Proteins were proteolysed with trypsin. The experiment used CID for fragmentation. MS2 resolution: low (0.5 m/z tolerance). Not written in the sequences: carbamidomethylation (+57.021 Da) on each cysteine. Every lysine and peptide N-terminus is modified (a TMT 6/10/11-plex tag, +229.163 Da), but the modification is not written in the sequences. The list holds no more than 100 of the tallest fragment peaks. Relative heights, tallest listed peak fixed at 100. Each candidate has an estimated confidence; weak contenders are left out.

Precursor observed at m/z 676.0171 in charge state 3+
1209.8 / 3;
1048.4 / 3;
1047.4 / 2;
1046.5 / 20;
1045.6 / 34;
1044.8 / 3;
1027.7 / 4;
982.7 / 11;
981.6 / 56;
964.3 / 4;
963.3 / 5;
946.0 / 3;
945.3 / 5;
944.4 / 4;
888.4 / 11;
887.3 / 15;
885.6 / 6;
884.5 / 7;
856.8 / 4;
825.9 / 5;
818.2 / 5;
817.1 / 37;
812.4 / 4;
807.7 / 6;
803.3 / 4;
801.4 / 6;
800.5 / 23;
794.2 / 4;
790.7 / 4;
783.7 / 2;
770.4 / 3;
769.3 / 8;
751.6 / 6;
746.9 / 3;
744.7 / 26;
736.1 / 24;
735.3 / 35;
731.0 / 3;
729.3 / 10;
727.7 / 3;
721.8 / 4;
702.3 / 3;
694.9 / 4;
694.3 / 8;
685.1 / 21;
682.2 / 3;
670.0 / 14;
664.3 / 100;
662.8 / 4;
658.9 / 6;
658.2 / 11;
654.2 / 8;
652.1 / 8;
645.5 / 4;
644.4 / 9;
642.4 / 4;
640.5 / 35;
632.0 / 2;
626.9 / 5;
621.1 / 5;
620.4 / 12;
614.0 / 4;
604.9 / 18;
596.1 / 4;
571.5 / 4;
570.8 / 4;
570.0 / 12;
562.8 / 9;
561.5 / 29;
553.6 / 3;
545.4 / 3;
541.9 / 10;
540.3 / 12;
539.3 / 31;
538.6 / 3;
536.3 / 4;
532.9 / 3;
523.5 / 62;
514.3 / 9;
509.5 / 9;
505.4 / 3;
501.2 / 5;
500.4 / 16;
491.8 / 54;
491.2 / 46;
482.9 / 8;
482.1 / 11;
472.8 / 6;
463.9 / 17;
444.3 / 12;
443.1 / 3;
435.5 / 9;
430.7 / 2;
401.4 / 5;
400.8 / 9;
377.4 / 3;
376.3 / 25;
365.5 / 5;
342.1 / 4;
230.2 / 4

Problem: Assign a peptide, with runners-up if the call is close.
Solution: {"ELQEASGTPDETYK": "firm"}

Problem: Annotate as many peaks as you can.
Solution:
- b8++, 523.5
- y6, 981.6
- y6++, 491.2
- b13-H2O++, 817.1
- b12-H2O++, 735.3
- y3, 640.5
- b8, 1045.6
- y2, 539.3
- y8-H2O++, 561.5
- b12++, 744.7
- y1, 376.3
- b5, 800.5
- b11-H2O++, 685.1
- b8 isotope, 1046.5
- y9-H2O++, 604.9
- b7-H2O++, 463.9
- a2 or b6++, 444.3
- b10-H2O++, 620.4
- y2 isotope, 540.3
- y6 isotope, 982.7
- y7++, 541.9
- b9-H2O++, 562.8
- b5++, 400.8
- b8-H2O++, 514.3
- y5, 884.5
- b7++, 472.8
- b5 isotope, 801.4
- y9++, 614.0
- b7, 944.4
- y1 isotope, 377.4

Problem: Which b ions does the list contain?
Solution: b5, b7, b8 and b12.

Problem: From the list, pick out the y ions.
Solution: y1, y2, y3, y5, y6, y7 and y9.

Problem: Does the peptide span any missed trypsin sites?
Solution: There are none.

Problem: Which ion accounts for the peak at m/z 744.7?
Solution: That's b12++ at m/z 744.7, in other words the first 12 residues (ELQEASGTPDET), charge 2+.